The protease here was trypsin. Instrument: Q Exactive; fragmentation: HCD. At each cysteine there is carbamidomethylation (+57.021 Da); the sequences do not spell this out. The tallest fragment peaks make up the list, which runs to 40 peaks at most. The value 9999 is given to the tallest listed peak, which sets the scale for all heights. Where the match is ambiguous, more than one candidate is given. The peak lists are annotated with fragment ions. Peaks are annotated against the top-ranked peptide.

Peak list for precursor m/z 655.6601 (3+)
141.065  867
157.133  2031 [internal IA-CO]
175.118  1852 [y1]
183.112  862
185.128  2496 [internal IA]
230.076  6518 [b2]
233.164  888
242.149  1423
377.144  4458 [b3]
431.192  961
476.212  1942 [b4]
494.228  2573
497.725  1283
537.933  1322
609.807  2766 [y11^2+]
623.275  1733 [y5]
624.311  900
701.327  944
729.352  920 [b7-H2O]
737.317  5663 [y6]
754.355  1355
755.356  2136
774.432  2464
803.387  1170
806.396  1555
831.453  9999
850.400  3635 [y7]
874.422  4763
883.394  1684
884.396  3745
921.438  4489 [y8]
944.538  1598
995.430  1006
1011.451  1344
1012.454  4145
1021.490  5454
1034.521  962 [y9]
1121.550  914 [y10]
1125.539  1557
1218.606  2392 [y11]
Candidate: DNFVVTAPSIALNEGFDR
Match probability: 99%
Mods: none
Elemental formula: C87H133N23O29
Theoretical neutral mass: 1963.9640 Da
Error: -2.8 ppm
Backbone bonds with an ion: 11 of 17
Probably co-isolated: KAVSADSSGAFIGGGELASLK, 3+, precursor 655.68. Ions: y8 774.432, b9 803.387, y9 831.453, b10 874.422, y10 944.538, b11 1021.490